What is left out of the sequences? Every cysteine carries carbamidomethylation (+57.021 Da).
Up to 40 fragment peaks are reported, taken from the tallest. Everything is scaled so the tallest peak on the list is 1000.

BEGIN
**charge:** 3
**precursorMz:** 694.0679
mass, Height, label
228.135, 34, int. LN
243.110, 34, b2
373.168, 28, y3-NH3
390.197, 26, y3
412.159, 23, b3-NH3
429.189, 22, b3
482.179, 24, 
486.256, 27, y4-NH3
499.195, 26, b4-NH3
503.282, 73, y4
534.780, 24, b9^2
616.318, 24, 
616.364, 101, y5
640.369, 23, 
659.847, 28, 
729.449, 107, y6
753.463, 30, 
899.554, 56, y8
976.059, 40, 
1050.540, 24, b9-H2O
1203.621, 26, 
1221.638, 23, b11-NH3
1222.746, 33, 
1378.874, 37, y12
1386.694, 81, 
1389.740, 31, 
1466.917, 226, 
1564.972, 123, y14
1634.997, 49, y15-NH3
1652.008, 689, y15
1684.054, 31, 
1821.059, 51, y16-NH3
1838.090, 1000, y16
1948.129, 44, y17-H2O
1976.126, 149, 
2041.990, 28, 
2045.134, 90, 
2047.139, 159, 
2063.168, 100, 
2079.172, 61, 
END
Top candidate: NQWSVSRPLLGLILLNEK
Estimated confidence: 0.99
Mods: none; Chemical formula: C95H158N26O26; Calculated mass: 2079.1841 Da; Intensity explained: 69%; Cleavages seen: 10 of 17; Source protein: Ran-binding protein 17 (Ranbp17, Q99NF8); Location: 997-1014; Precursor neutral mass: 2079.182 Da

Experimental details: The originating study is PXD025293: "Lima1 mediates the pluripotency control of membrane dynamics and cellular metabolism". Sample: Mus musculus. Recorded for this sample: treatment: proximity-dependent biotinylation of Lima1 interactors; extract: anti-biotin antibody enrichment of biotinylated peptides. The protease here was trypsin. The mass spectrometer was timsTOF Pro. Where isotope peaks gave a fragment's charge, it was converted to its singly charged m/z.